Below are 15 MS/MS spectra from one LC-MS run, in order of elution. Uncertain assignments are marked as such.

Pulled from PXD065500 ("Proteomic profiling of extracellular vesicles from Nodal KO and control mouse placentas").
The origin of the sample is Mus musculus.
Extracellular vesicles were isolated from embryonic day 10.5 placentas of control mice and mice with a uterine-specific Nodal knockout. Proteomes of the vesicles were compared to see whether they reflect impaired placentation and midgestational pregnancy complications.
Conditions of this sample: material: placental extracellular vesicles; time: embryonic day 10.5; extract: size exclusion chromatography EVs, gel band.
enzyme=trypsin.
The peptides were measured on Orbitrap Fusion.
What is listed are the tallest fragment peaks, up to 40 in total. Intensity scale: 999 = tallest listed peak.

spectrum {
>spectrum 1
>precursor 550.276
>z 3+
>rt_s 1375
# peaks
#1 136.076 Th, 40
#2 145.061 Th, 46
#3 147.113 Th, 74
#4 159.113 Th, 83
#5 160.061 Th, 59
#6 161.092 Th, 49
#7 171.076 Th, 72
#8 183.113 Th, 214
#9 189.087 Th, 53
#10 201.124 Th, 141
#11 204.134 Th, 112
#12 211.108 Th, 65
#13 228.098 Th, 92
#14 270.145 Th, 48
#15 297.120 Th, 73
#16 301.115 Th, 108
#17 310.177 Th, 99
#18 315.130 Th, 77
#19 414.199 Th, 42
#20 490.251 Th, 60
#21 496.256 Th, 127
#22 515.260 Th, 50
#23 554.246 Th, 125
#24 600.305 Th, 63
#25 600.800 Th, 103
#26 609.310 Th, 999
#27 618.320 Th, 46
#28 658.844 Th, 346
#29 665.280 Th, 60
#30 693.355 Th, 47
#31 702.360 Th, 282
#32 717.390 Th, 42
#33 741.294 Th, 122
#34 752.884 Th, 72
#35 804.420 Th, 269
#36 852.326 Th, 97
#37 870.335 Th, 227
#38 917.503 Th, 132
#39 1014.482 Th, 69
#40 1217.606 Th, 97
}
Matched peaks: 609.310 (y11²⁺); 702.360 (y13²⁺); 804.420 (y7); 183.113 (internal IS-H2O); 201.124 (internal IS); 917.503 (y8); 204.134 (y2); 301.115 (internal N[+0.9840]GQ); 600.800 (y11-NH3²⁺); 1217.606 (y11); 228.098 (b3-H2O); 315.130 (b4-H2O); 147.113 (y1); 171.076 (internal ST-H2O); 752.884 (y14²⁺); 1014.482 (b11-NH3); 600.305 (y5-H2O); 189.087 (internal ST); 161.092 (internal ST-CO); 693.355 (y13-H2O²⁺); 618.320 (y5); 145.061 (b2); 717.390 (y6); 414.199 (b5-H2O)
Plausible peptides:
- GSTSVN[+0.9840]GQISVREEGK (low)

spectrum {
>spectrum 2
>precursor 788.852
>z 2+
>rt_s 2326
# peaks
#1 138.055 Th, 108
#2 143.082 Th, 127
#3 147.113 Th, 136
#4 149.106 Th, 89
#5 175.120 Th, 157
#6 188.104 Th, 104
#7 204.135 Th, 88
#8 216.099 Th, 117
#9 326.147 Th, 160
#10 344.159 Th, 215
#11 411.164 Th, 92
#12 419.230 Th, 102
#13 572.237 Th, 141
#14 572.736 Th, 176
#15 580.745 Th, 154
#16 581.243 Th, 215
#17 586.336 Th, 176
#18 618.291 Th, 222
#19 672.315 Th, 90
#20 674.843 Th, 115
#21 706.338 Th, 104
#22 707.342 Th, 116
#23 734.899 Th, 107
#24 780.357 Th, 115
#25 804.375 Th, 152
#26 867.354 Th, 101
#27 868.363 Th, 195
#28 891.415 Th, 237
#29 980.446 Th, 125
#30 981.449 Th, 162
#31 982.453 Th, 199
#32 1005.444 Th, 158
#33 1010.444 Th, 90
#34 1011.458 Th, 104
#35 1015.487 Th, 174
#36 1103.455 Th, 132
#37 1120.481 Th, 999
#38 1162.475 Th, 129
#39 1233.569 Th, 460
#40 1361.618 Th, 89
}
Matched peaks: 1120.481 (y9); 1233.569 (y10); 891.415 (y7); 618.291 (y5); 344.159 (b3); 326.147 (b3-H2O); 1005.444 (y8); 175.120 (y1); 804.375 (y6); 1103.455 (y9-NH3); 216.099 (b2); 780.357 (precursor-NH3²⁺); 188.104 (a2); 672.315 (y11-H2O²⁺); 1361.618 (y11)
Plausible peptides:
- NTQIN[+0.9840]NSWGQEER (low)

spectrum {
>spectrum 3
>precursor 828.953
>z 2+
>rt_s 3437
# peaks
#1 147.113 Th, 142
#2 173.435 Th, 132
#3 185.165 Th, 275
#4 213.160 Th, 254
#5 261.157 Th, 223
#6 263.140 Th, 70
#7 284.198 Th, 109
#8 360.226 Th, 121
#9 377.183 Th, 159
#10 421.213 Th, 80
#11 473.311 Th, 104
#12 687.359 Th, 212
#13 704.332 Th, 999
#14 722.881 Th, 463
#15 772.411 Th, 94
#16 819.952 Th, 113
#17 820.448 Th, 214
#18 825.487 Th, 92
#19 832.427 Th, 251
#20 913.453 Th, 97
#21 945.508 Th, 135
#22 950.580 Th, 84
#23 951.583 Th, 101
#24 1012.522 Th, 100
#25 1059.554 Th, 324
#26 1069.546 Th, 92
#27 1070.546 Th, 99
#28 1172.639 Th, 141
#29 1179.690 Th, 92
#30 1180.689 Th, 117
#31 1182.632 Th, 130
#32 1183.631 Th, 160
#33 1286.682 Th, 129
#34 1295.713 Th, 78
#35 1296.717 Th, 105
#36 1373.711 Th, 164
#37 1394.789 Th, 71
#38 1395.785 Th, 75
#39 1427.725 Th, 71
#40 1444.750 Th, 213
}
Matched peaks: 704.332 (y6); 722.881 (y13²⁺); 1059.554 (y9); 185.165 (a2); 213.160 (b2); 832.427 (y7); 820.448 (precursor-NH3²⁺); 1444.750 (y13); 687.359 (y12²⁺); 1373.711 (y12); 147.113 (y1); 1172.639 (y10); 945.508 (y8); 1286.682 (y11); 819.952 (precursor-H2O²⁺); 284.198 (b3); 772.411 (y14²⁺); 825.487 (b8); 421.213 (y3); 1427.725 (y13-NH3)
Plausible peptides:
- LVASNLNLKPGEC[+58.0055]LK (fairly high)
Protein's organism: Mus musculus

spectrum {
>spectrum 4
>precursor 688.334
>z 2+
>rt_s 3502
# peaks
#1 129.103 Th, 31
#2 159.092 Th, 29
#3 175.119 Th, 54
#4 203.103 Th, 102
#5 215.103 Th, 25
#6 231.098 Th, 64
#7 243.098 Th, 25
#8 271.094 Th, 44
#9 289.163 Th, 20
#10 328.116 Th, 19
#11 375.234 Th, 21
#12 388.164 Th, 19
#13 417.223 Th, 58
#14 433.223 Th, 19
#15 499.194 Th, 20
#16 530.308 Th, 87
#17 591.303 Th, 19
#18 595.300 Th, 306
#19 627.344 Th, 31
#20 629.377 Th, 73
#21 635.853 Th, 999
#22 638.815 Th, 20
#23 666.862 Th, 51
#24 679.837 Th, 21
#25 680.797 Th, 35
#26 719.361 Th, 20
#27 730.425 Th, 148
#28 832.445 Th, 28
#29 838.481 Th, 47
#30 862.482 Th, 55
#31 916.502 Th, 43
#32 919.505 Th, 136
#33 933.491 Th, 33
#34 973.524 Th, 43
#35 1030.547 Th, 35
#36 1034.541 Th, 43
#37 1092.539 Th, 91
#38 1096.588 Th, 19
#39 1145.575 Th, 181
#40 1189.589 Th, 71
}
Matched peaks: 1145.575 (y10); 730.425 (y6); 203.103 (a2); 530.308 (y4); 629.377 (y5); 231.098 (b2); 417.223 (y3); 175.119 (y1); 916.502 (y7); 973.524 (y8); 1030.547 (y9); 159.092 (immonium W); 289.163 (y2); 328.116 (b3-H2O)
Plausible peptides:
- TEN[+0.9840]GGWTVIQNR (low)

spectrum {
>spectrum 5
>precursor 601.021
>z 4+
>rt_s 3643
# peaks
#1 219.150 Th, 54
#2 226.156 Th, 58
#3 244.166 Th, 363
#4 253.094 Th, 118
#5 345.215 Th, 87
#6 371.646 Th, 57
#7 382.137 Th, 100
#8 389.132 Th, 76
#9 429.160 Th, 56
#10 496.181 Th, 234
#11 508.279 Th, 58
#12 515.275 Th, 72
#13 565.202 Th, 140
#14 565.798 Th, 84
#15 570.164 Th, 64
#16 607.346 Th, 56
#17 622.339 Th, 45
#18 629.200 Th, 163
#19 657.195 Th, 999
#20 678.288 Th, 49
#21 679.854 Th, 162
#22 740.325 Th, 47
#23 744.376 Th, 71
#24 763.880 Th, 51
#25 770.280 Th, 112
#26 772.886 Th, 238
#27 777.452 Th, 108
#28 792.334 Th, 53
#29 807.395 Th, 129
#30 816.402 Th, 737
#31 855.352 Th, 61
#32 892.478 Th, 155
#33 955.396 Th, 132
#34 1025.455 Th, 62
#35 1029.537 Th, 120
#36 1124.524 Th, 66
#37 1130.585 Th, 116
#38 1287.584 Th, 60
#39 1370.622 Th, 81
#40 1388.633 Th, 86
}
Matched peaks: 657.195 (b5); 816.402 (y15²⁺); 244.166 (y2); 772.886 (y14²⁺); 496.181 (b4); 629.200 (a5); 679.854 (y12²⁺); 892.478 (y8); 807.395 (y15-H2O²⁺); 1029.537 (y9); 253.094 (b2); 1130.585 (y10); 770.280 (b6); 777.452 (y7); 382.137 (b3); 345.215 (y3); 565.798 (y10²⁺); 389.132 (internal SGED); 515.275 (y9²⁺); 744.376 (y13²⁺); 226.156 (y2-H2O); 508.279 (y4); 429.160 (b7²⁺); 607.346 (y5); 763.880 (y14-H2O²⁺); 622.339 (y11²⁺)
Plausible peptides:
- DHENC[+58.0055]ISGEDITHN[+0.9840]GIVYTPK (fairly high)
Protein's organism: Mus musculus

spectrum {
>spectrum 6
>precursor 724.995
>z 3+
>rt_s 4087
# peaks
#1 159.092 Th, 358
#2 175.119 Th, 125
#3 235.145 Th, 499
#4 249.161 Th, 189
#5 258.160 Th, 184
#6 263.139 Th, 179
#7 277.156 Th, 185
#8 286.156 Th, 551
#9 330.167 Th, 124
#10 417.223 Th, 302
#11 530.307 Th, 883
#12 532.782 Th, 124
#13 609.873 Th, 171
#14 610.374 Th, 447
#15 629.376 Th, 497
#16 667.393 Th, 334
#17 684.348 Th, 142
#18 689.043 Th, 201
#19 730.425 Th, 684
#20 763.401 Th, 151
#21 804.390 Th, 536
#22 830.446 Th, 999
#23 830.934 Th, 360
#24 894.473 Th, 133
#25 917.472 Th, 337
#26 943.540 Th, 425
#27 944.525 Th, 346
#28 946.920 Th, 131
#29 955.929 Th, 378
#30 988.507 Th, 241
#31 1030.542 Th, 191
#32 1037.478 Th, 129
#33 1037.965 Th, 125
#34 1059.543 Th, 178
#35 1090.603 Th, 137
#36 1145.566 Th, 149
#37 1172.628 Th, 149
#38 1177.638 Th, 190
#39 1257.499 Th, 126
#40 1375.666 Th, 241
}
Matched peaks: 530.307 (y4); 730.425 (y6); 235.145 (a2); 629.376 (y5); 955.929 (y16²⁺); 159.092 (immonium W); 417.223 (y3); 1375.666 (y12); 1030.542 (y9); 263.139 (b2); 1145.566 (y10); 946.920 (y16-H2O²⁺); 1037.478 (y17²⁺); 1257.499 (b11); 175.119 (y1); 1037.965 (y17²⁺ 13C)
Plausible peptides:
- VYC[+58.0055]DMKTEN[+0.9840]GGWTVIQNR (fairly high)
Protein's organism: Mus musculus

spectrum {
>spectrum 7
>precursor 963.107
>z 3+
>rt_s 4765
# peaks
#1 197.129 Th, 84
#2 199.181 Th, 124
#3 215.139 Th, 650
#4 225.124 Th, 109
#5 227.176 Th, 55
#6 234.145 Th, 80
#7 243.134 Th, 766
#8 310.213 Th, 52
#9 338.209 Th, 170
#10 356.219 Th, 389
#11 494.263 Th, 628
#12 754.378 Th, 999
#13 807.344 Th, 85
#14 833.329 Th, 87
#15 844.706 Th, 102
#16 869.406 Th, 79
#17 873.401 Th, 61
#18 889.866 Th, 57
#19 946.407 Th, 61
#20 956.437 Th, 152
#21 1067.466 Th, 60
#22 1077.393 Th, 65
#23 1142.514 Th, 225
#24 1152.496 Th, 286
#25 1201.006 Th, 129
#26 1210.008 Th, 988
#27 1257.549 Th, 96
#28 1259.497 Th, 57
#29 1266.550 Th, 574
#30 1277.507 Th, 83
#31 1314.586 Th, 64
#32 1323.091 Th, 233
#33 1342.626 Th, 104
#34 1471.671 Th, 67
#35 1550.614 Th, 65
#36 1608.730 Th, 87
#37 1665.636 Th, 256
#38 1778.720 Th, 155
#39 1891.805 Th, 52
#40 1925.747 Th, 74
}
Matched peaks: 754.378 (y6); 1210.008 (y20²⁺); 243.134 (b2); 215.139 (a2); 494.263 (y4); 1266.550 (y21²⁺); 356.219 (b3); 1152.496 (y19²⁺); 1323.091 (y22²⁺); 1142.514 (b10); 338.209 (b3-H2O); 956.437 (y8); 1201.006 (y20-H2O²⁺); 199.181 (internal II-CO); 225.124 (b2-H2O); 1342.626 (y11); 844.706 (y21³⁺); 1257.549 (y21-H2O²⁺); 1608.730 (y13); 234.145 (y2); 869.406 (y7); 1471.671 (y12); 1314.586 (y22-NH3²⁺); 873.401 (b15²⁺); 1067.466 (b18²⁺); 227.176 (internal II)
Plausible peptides:
- EIILN[+0.9840]GNEEEHHESIWSDPYPYSK (high)
Bond coverage: 14 of 23 | Protein's organism: Mus musculus

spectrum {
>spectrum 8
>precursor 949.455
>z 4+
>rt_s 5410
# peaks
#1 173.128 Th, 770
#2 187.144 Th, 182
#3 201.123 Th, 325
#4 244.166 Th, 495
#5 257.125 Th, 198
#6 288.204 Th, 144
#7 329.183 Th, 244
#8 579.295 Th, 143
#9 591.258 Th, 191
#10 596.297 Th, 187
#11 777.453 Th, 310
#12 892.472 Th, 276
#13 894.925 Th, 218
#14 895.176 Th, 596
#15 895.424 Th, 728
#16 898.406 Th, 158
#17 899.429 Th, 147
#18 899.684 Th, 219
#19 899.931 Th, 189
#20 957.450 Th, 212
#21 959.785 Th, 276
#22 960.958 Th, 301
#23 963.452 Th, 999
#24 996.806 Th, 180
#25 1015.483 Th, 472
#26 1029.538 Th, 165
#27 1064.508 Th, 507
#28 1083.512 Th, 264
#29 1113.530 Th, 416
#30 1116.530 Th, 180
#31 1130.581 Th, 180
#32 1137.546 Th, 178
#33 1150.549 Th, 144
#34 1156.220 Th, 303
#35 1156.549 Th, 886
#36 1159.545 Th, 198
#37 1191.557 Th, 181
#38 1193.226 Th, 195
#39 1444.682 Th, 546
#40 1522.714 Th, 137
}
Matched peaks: 963.452 (y25³⁺); 1156.549 (y31³⁺ 13C); 173.128 (a2); 1444.682 (y25²⁺); 1064.508 (y28³⁺); 244.166 (y2); 1015.483 (y27³⁺); 1113.530 (y29³⁺); 201.123 (b2); 777.453 (y7); 1156.220 (y31³⁺); 892.472 (y8); 329.183 (b3); 899.684 (y32⁴⁺ 13C); 257.125 (internal QGA); 899.931 (y32⁴⁺ 13C2); 1130.581 (y10); 1029.538 (y9); 899.429 (y32⁴⁺); 1522.714 (y27²⁺)
Plausible peptides:
- TVQGAFFGVPVYKDHENC[+58.0055]ISGEDITHN[+0.9840]GIVYTPK (fairly high)
Protein's organism: Mus musculus

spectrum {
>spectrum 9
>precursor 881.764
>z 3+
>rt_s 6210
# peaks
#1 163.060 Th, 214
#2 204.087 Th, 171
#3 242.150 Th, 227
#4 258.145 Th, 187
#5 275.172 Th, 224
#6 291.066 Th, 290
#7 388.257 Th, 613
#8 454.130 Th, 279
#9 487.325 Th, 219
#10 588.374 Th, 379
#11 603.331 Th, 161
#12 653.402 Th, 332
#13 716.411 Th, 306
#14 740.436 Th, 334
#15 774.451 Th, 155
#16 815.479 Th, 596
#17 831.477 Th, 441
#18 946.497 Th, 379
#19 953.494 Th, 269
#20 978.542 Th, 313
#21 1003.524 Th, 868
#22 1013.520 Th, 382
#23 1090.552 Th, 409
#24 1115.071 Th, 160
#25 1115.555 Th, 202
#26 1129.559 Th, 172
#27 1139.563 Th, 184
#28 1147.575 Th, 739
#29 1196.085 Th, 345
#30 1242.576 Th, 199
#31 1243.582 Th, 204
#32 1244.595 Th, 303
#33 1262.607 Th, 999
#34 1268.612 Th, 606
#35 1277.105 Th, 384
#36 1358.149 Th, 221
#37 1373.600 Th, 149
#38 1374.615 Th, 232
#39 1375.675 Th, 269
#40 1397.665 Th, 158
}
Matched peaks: 1262.607 (y12); 1003.524 (y9); 1147.575 (y11); 388.257 (y3); 1268.612 (b10); 815.479 (b7); 831.477 (y7); 1090.552 (y10); 588.374 (y5); 946.497 (y8); 978.542 (b8); 716.411 (b6); 1244.595 (y12-H2O); 291.066 (internal C[+58.0055]E); 454.130 (internal YC[+58.0055]E); 1375.675 (y13); 242.150 (internal LQ); 275.172 (y2); 487.325 (y4); 258.145 (y2-NH3); 1139.563 (b9); 1129.559 (y11-H2O); 603.331 (b5); 774.451 (y6)
Plausible peptides:
- AKQQFLVYC[+58.0055]EIDGSGN[+0.9840]GWTVLQK (fairly high)
Protein's organism: Mus musculus

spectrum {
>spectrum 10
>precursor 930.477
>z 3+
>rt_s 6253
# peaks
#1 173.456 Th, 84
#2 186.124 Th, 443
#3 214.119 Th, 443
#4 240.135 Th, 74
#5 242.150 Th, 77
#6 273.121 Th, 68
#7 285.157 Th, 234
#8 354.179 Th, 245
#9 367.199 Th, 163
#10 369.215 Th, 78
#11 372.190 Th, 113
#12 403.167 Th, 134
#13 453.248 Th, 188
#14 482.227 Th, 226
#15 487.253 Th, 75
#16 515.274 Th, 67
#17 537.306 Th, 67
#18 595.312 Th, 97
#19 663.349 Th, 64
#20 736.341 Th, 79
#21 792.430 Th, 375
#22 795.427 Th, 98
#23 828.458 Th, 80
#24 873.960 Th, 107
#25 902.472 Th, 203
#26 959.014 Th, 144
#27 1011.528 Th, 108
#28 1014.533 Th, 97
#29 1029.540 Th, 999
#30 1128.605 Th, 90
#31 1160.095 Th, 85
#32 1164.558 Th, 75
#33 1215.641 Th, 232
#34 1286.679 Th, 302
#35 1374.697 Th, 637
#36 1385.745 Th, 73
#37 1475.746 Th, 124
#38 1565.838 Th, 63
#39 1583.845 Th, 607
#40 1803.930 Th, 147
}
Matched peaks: 1029.540 (y9); 1583.845 (y15); 186.124 (a2); 214.119 (b2); 792.430 (y15²⁺); 1286.679 (y12); 354.179 (b4-H2O); 285.157 (b3); 1215.641 (y11); 482.227 (y4); 902.472 (y17²⁺); 453.248 (b5-H2O); 367.199 (y3); 1803.930 (y17); 959.014 (y18²⁺); 403.167 (internal C[+58.0055]LQ); 372.190 (b4); 1011.528 (y9-H2O); 873.960 (y16²⁺); 795.427 (y7); 1014.533 (y19-NH3²⁺); 595.312 (y5); 1128.605 (y10); 1160.095 (y21²⁺); 369.215 (internal PTVA); 242.150 (internal LQ); 1385.745 (y13); 515.274 (y9²⁺); 663.349 (internal PHSIIN[+0.9840]); 1565.838 (y15-H2O)
Plausible peptides:
- NVASVC[+58.0055]LQIGYPTVASVPHSIIN[+0.9840]GYK (fairly high)
Protein's organism: Mus musculus

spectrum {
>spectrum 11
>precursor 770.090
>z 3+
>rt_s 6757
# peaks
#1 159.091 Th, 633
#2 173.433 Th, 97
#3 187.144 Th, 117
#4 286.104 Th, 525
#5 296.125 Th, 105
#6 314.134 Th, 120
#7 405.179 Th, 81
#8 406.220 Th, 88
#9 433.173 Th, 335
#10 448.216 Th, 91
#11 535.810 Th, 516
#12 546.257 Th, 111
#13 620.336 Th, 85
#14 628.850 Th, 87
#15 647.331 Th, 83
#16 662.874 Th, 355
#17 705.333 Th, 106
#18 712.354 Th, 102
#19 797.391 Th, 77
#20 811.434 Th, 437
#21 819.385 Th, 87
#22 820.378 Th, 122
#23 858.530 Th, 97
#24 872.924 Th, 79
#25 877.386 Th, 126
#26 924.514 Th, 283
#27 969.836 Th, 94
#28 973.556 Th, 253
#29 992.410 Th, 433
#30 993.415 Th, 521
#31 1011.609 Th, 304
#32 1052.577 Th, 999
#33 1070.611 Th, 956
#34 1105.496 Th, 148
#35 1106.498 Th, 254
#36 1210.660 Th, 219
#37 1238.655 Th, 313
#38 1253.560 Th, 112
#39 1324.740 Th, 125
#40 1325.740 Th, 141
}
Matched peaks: 1052.577 (b9); 1070.611 (y10); 159.091 (immonium W); 535.810 (y10²⁺); 811.434 (b7); 1238.655 (b10); 924.514 (b8); 973.556 (y9); 1210.660 (a10); 858.530 (y8); 406.220 (b7²⁺); 628.850 (y11²⁺); 620.336 (y11-NH3²⁺)
Plausible peptides:
- RPLVTEDIQWPN[+0.9840]GITLDLVK (low)

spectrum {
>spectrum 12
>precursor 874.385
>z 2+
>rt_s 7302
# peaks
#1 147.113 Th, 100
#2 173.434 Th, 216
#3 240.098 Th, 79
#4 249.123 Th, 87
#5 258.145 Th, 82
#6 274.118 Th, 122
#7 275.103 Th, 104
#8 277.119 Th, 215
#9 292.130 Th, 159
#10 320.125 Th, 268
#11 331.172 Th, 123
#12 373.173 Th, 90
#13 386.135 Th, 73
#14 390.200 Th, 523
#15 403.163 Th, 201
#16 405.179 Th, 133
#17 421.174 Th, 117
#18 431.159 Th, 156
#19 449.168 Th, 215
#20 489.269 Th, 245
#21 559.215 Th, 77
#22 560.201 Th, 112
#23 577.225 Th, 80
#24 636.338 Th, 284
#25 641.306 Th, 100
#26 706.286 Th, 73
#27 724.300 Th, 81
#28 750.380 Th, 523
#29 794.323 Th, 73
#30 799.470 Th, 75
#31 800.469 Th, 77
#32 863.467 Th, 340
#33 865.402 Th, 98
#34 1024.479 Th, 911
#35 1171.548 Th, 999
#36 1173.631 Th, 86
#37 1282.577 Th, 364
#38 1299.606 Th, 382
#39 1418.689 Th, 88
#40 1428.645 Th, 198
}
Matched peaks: 1171.548 (y9); 1024.479 (y8); 390.200 (y3); 750.380 (y6); 1299.606 (y10); 1282.577 (y10-NH3); 863.467 (y7); 636.338 (y5); 320.125 (b3); 489.269 (y4); 277.119 (internal FE); 449.168 (b4); 1428.645 (y11); 292.130 (a3); 431.159 (b4-H2O); 405.179 (internal FEQ); 421.174 (a4); 560.201 (b5-NH3); 275.103 (internal C[+58.0055]I); 147.113 (y1); 641.306 (y10-H2O²⁺); 373.173 (y3-NH3); 249.123 (internal FE-CO); 258.145 (y2-H2O); 724.300 (b6); 577.225 (b5); 559.215 (b5-H2O); 706.286 (b6-H2O)
Plausible peptides:
- N[+0.9840]GFEQFC[+58.0055]INFVNEK (fairly high)

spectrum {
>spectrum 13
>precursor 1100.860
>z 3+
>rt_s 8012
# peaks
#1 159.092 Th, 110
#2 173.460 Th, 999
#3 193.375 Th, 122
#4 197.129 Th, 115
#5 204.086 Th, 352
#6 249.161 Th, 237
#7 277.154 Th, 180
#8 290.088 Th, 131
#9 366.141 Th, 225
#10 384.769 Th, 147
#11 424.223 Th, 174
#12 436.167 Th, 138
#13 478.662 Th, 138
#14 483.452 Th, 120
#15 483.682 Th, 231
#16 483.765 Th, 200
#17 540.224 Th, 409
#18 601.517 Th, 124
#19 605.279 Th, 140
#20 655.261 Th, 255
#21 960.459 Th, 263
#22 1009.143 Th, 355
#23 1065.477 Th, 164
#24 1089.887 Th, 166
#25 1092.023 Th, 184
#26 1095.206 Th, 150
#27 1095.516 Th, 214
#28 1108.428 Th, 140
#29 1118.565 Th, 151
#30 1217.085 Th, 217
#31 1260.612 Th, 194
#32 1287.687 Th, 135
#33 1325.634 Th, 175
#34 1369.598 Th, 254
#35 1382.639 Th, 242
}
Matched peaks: 540.224 (y4); 655.261 (y5); 1369.598 (y11); 1382.639 (y23²⁺); 249.161 (a2); 1217.085 (y20²⁺); 1260.612 (y21²⁺); 1092.023 (y18²⁺); 277.154 (b2); 424.223 (b3); 1118.565 (b9); 1095.206 (precursor-NH3³⁺); 159.092 (immonium W)
Plausible peptides:
- YIFIDESHITQALTWLSQQQKDN[+0.9840]GC[+58.0055]FR (fairly high)
Protein's organism: Mus musculus

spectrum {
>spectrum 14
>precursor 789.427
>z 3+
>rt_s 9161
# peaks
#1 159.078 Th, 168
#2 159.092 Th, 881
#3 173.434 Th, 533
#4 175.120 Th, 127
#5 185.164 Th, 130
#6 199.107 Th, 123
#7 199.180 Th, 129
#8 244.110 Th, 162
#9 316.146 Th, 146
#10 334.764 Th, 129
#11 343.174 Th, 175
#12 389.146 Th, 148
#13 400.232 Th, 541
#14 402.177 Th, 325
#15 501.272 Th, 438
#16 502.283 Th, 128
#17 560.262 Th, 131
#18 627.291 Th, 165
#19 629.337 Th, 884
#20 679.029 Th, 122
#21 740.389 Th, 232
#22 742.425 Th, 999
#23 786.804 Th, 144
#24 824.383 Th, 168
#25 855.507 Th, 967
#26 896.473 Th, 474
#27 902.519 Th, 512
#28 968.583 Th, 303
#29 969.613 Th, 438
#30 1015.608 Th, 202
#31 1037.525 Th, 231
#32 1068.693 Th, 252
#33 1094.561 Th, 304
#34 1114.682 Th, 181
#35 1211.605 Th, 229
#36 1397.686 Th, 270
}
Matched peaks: 742.425 (y6); 855.507 (y7); 629.337 (y5); 159.092 (immonium W); 400.232 (y3); 896.473 (b9); 501.272 (y4); 968.583 (y8); 1397.686 (b13); 740.389 (b7); 1211.605 (b12); 627.291 (b6); 389.146 (internal SDW); 316.146 (b3); 502.283 (y4 13C); 175.120 (y1); 199.107 (internal TP)
Plausible peptides:
- LSDPVDLGVISDWLLLQTPQR as its M+1 isotope (fairly high)
Bond coverage: 12 of 20 | Protein's organism: Mus musculus

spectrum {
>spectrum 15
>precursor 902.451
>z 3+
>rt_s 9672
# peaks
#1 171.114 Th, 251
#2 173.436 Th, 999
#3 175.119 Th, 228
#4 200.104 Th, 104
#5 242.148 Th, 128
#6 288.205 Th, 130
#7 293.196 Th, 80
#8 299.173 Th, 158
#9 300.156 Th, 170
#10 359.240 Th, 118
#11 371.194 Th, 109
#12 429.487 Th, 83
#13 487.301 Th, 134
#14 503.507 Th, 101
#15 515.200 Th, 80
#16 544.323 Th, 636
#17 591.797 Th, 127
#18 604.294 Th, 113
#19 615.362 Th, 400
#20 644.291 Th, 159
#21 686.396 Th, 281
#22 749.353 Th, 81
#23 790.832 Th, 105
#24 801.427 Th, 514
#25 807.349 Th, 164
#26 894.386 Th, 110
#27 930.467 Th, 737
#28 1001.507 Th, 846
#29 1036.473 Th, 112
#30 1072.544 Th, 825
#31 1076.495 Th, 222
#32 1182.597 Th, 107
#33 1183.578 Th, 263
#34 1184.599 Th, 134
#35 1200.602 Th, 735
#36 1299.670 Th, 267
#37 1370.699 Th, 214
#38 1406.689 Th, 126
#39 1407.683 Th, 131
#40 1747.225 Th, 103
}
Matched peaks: 1001.507 (y10); 1072.544 (y11); 930.467 (y9); 1200.602 (y12); 544.323 (y5); 801.427 (y8); 615.362 (y6); 686.396 (y7); 1299.670 (y13); 1183.578 (y12-NH3); 171.114 (b2); 175.119 (y1); 1076.495 (b11-H2O); 1370.699 (y14); 300.156 (b3); 807.349 (b8); 644.291 (b7); 299.173 (internal QAV); 1184.599 (y12-NH3 13C); 487.301 (y4); 1407.683 (b14 13C); 288.205 (y2); 242.148 (internal LQ); 591.797 (y12-H2O²⁺); 1406.689 (b14); 359.240 (y3); 894.386 (b9); 371.194 (b4); 1182.597 (y12-H2O); 200.104 (internal QA)
Plausible peptides:
- AVEASN[+0.9840]AYSSILQAVQAAEDAAGQALR (low)